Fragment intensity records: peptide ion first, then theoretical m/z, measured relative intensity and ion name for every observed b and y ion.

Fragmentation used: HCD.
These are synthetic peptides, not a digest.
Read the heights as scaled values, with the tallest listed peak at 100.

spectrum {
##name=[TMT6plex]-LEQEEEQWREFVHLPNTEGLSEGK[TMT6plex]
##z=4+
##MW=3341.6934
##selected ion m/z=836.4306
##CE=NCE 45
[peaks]
343.254: 49% (b1)
376.276: 80% (y1)
433.297: 96% (y2)
472.297: 31% (b2)
562.340: 47% (y3)
600.355: 24% (b3)
649.372: 100% (y4)
762.456: 15% (y5)
793.886: 56% (b10²⁺)
819.477: 49% (y6)
858.441: 32% (b5)
867.420: 85% (b11²⁺)
916.954: 48% (b12²⁺)
948.520: 21% (y7)
985.484: 16% (b13²⁺)
987.483: 29% (b6)
1049.568: 8% (y8)
1115.542: 35% (b7)
1301.621: 8% (b8)
}

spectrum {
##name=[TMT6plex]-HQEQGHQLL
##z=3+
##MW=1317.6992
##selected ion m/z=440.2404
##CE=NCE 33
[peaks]
132.102: 18% (y1)
184.118: 11% (b1²⁺)
245.186: 14% (y2)
248.147: 20% (b2²⁺)
312.669: 19% (b3²⁺)
367.229: 70% (b1)
373.245: 1% (y3)
376.698: 9% (b4²⁺)
405.209: 15% (b5²⁺)
473.738: 100% (b6²⁺)
495.288: 14% (b2)
510.303: 2% (y4)
537.768: 57% (b7²⁺)
567.325: 3% (y5)
594.310: 4% (b8²⁺)
624.330: 15% (b3)
695.383: 2% (y6)
752.389: 17% (b4)
809.410: 42% (b5)
946.469: 7% (b6)
}

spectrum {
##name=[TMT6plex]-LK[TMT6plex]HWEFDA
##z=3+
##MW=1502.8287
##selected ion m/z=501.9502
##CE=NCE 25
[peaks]
205.082: 16% (y2)
350.760: 4% (b2²⁺)
352.150: 16% (y3)
419.289: 59% (b3²⁺)
481.193: 2% (y4)
512.329: 31% (b4²⁺)
576.850: 100% (b5²⁺)
650.384: 27% (b6²⁺)
667.272: 4% (y5)
707.898: 18% (b7²⁺)
}

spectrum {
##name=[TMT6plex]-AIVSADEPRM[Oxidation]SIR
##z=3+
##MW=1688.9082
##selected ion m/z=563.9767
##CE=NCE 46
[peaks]
175.119: 79% (y1)
288.203: 31% (y2)
301.207: 81% (b1)
375.235: 22% (y3)
388.216: 5% (y6²⁺)
414.291: 100% (b2)
513.360: 54% (b3)
584.830: 4% (b9²⁺)
600.392: 37% (b4)
671.429: 13% (b5)
678.372: 1% (y5)
786.456: 62% (b6)
915.498: 19% (b7)
1012.551: 3% (b8)
}

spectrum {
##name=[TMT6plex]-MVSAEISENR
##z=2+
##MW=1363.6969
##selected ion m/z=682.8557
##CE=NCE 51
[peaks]
175.119: 81% (y1)
289.162: 43% (y2)
361.211: 100% (b1)
418.204: 6% (y3)
460.279: 49% (b2)
505.237: 6% (y4)
547.311: 71% (b3)
618.348: 42% (b4)
747.391: 32% (b5)
818.400: 2% (y7)
905.432: 2% (y8)
}

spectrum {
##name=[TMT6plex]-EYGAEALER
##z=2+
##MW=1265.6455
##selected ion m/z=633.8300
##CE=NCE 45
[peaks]
175.119: 100% (y1)
304.162: 8% (y2)
359.213: 43% (b1)
417.246: 5% (y3)
488.283: 31% (y4)
522.276: 11% (b2)
579.298: 32% (b3)
617.325: 2% (y5)
650.335: 42% (b4)
688.362: 4% (y6)
745.384: 11% (y7)
779.377: 67% (b5)
850.414: 28% (b6)
908.447: 16% (y8)
963.498: 2% (b7)
}

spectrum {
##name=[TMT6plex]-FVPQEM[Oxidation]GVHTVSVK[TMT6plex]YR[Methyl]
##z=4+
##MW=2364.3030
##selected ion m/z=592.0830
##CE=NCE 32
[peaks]
189.135: 8% (y1)
377.239: 9% (b1)
411.582: 28% (y8³⁺)
444.605: 3% (y9³⁺)
463.612: 10% (y10³⁺)
476.307: 78% (b2)
497.816: 14% (y6²⁺)
512.624: 22% (y11³⁺)
548.340: 49% (y7²⁺)
555.638: 11% (y12³⁺)
573.360: 2% (b3)
616.869: 100% (y8²⁺)
630.675: 15% (y14³⁺)
635.826: 6% (b9²⁺)
663.698: 3% (y15³⁺)
666.404: 10% (y9²⁺)
686.350: 3% (b10²⁺)
694.914: 47% (y10²⁺)
701.418: 21% (b4)
726.399: 3% (b15³⁺)
768.432: 13% (y11²⁺)
830.461: 20% (b5)
832.953: 11% (y12²⁺)
945.509: 4% (y14²⁺)
994.625: 3% (y6)
1034.518: 5% (b7)
1133.586: 5% (b8)
}

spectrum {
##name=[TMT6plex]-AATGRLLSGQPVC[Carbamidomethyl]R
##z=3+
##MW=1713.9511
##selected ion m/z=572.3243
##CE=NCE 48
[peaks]
175.119: 100% (y1)
301.207: 55% (b1)
330.168: 1% (y5²⁺)
335.150: 28% (y2)
343.711: 38% (b5²⁺)
372.244: 58% (b2)
400.253: 7% (b6²⁺)
434.218: 12% (y3)
456.795: 8% (b7²⁺)
473.292: 38% (b3)
500.311: 11% (b8²⁺)
528.822: 35% (b9²⁺)
530.314: 25% (b4)
531.271: 48% (y4)
592.851: 36% (b10²⁺)
621.840: 1% (y11²⁺)
659.329: 3% (y5)
672.364: 1% (y12²⁺)
686.415: 2% (b5)
707.883: 2% (y13²⁺)
716.351: 16% (y6)
799.499: 1% (b6)
803.383: 33% (y7)
916.467: 16% (y8)
1029.551: 12% (y9)
1056.636: 3% (b9)
1184.695: 2% (b10)
}

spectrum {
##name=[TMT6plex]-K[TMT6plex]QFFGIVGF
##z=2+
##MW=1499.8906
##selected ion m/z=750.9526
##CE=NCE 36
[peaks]
166.086: 4% (y1)
223.108: 5% (y2)
322.176: 1% (y3)
505.315: 16% (b4²⁺)
533.826: 100% (b5²⁺)
587.428: 4% (b1)
590.368: 52% (b6²⁺)
639.902: 18% (b7²⁺)
668.413: 6% (b8²⁺)
715.487: 3% (b2)
862.555: 3% (b3)
1009.624: 3% (b4)
1066.645: 11% (b5)
1179.729: 4% (b6)
}

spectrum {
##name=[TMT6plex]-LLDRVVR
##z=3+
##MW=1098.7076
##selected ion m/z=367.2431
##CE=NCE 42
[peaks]
175.119: 100% (y1)
187.132: 3% (y3²⁺)
265.182: 35% (y4²⁺)
274.187: 41% (y2)
322.696: 3% (y5²⁺)
343.254: 77% (b1)
364.237: 28% (b4²⁺)
373.256: 41% (y3)
379.238: 14% (y6²⁺)
413.771: 2% (b5²⁺)
456.338: 19% (b2)
571.365: 23% (b3)
}

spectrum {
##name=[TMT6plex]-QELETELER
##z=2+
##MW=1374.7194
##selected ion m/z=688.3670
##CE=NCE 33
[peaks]
175.119: 100% (y1)
358.229: 34% (b1)
417.246: 38% (y3)
487.271: 27% (b2)
600.355: 21% (b3)
647.336: 31% (y5)
729.398: 54% (b4)
776.378: 8% (y6)
830.446: 22% (b5)
889.463: 28% (y7)
959.488: 77% (b6)
1018.505: 35% (y8)
1072.572: 27% (b7)
1201.615: 48% (b8)
}

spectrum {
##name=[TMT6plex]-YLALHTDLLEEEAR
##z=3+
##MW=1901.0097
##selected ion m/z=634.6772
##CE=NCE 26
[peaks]
175.119: 9% (y1)
246.156: 44% (y2)
375.199: 10% (y3)
393.234: 2% (b1)
414.252: 82% (b5²⁺)
464.776: 51% (b6²⁺)
504.241: 19% (y4)
506.318: 4% (b2)
522.290: 100% (b7²⁺)
538.267: 2% (y9²⁺)
577.355: 25% (b3)
578.832: 70% (b8²⁺)
606.796: 34% (y10²⁺)
633.284: 41% (y5)
663.338: 2% (y11²⁺)
690.439: 87% (b4)
699.895: 21% (b10²⁺)
746.368: 41% (y6)
755.399: 3% (y13²⁺)
764.416: 11% (b11²⁺)
827.498: 5% (b5)
828.938: 21% (b12²⁺)
859.452: 22% (y7)
864.456: 3% (b13²⁺)
974.479: 32% (y8)
1075.527: 48% (y9)
1212.585: 2% (y10)
}

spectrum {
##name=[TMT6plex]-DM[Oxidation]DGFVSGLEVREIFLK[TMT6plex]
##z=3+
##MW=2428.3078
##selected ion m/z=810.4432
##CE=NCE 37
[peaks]
345.197: 33% (b1)
376.276: 53% (y1)
489.360: 31% (y2)
492.233: 3% (b2)
517.832: 4% (y6²⁺)
567.366: 100% (y7²⁺)
607.260: 16% (b3)
631.887: 5% (y8²⁺)
636.428: 36% (y3)
664.281: 3% (b4)
688.429: 4% (y9²⁺)
716.940: 17% (y10²⁺)
749.512: 21% (y4)
760.456: 11% (y11²⁺)
809.990: 8% (y12²⁺)
878.555: 21% (y5)
883.524: 7% (y13²⁺)
910.418: 7% (b6)
912.035: 59% (y14²⁺)
969.549: 11% (y15²⁺)
1054.471: 5% (b8)
1296.598: 4% (b10)
}

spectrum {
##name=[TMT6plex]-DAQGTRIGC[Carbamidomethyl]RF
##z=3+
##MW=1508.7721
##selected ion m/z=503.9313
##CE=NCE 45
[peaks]
166.086: 16% (y1)
322.187: 7% (y2)
345.197: 80% (b1)
404.716: 3% (y6²⁺)
416.234: 79% (b2)
429.735: 30% (b6²⁺)
455.240: 100% (y7²⁺)
482.218: 6% (y3)
483.751: 4% (y8²⁺)
486.277: 4% (b7²⁺)
514.788: 13% (b8²⁺)
539.240: 50% (y4)
544.293: 34% (b3)
547.780: 3% (y9²⁺)
583.298: 28% (y10²⁺)
594.803: 14% (b9²⁺)
601.314: 28% (b4)
652.324: 32% (y5)
702.362: 11% (b5)
858.463: 1% (b6)
}